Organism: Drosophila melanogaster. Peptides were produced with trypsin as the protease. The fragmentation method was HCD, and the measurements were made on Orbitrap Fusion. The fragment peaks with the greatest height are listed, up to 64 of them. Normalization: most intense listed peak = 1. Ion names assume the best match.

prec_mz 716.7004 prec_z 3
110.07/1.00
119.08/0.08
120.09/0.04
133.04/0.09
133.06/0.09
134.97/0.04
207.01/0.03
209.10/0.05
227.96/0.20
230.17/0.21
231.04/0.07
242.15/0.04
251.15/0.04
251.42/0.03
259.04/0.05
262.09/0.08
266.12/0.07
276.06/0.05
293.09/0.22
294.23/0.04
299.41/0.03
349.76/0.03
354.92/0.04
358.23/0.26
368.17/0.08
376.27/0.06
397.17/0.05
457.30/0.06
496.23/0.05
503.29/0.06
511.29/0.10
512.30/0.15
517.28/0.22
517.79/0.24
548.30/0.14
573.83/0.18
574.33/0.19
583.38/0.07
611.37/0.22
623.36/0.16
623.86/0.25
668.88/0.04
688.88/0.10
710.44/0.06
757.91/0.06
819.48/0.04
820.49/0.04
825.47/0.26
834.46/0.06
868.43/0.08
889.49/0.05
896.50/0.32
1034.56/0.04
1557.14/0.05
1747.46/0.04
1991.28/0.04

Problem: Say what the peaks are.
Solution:
y1 +N	133.06
y2 +C(cam)	293.09
b1 +(tmt)-Q	358.23
b3 +PG	512.30
b4 +V	611.37
b5 +V	710.44
b6 +D	825.47
b7 +A	896.50
b8++ +H	517.28
b9++ +L	573.83
b10++ +V	623.36
b11++ +M	688.88
y2-NH3	276.06
a4	583.38
internal AH	209.10
internal QL	242.15
internal HL	251.15
internal TC(cam)	262.09
internal HQ	266.12
internal VMH	368.17
internal MHQ	397.17
internal VMHQ	496.23
immonium H	110.07
immonium C(cam)	133.04
intact tag	230.17
b8++ 13C	517.79
b9++ 13C	574.33

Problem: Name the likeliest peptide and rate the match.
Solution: (tmt)-QPGVVDAHLVMHQLTC(cam)N
Confidence: high, 99%

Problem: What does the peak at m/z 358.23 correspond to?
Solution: Ion b1 is the peak at m/z 358.23: the first residue (Q), charge 1+.

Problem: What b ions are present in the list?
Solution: b1, b3, b4, b5, b6, b7, b8, b9, b10 and b11.

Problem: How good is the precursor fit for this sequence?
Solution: Theoretical m/z 716.7012; mass error -1.2 ppm.